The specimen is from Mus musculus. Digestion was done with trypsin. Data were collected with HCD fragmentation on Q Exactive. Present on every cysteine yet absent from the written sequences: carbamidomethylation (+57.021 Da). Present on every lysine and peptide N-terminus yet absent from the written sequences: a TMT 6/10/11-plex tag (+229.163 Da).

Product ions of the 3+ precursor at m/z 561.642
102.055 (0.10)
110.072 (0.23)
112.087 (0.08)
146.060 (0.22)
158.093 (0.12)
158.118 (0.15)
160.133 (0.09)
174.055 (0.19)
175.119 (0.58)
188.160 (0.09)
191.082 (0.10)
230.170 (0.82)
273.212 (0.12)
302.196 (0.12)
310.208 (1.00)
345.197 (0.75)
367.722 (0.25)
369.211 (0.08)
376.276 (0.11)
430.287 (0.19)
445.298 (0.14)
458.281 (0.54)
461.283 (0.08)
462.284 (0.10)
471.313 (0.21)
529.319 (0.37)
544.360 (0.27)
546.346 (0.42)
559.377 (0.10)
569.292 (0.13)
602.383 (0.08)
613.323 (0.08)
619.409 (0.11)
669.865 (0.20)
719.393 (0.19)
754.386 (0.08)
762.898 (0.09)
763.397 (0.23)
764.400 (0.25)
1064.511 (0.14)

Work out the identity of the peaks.
175.119 y1; 619.409 y3; 310.208 y3(2+); 367.722 y4(2+); 613.323 y8(2+); 669.865 y9(2+); 345.197 b1; 458.281 b2; 529.319 b3; 719.393 b4; 1064.511 b7; 158.093 y1-17; 602.383 y3-17; 569.292 y7-17(2+); 430.287 a2; 445.298 internal SK; 102.055 immonium E; 112.087 immonium R-17; 230.170 tag ion

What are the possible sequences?
DIAW[+3.9949]TEDSKR
Conf.: 90%

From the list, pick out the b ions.
b1, b2, b3, b4 and b7.